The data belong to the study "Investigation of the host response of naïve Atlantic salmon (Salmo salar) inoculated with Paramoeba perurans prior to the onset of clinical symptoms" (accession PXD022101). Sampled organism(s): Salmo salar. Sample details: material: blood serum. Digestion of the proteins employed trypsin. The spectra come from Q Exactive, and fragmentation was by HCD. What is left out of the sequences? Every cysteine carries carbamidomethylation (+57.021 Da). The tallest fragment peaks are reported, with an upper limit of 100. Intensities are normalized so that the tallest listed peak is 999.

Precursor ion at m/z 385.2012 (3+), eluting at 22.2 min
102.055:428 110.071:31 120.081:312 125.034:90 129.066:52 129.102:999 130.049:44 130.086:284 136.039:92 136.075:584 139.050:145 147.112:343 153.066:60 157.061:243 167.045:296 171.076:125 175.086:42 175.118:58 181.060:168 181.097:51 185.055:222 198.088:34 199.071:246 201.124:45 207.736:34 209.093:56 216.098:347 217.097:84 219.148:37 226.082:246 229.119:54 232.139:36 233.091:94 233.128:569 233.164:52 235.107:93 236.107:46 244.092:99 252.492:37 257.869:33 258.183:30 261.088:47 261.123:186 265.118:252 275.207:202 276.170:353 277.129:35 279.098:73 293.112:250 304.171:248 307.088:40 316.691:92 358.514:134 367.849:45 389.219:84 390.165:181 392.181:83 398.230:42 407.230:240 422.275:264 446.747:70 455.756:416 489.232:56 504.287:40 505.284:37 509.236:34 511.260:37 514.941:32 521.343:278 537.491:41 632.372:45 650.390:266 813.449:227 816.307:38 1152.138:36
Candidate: NEPYEVFKK
Confidence in the match: 0.99
Calculated mass: 1152.5815 Da; Cleavages seen: 7 of 8; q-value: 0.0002; From protein: Alpha-2-macroglobulin (LOC106580921, A0A1S3NRT6); Protein positions: 676-684; Organism: Salmo salar; Order taken from the database: N1-E2
Annotated peaks:
E immonium: 102.06
F immonium: 120.08
y1-H2O: 129.10
y1-NH3: 130.09
Y immonium: 136.08
y1: 147.11
a2: 216.10
b2-H2O: 226.08
b2: 244.09
y2-NH3: 258.18
y2: 275.21
y7 3+: 304.17
y5-H2O 2+: 316.69
int. EPY: 390.17
int. YEV: 392.18
y6 2+: 407.23
y3: 422.28
y7-H2O 2+: 446.75
y7 2+: 455.76
int. PYEV: 489.23
y4: 521.34
y5-H2O: 632.37
y5: 650.39
y6: 813.45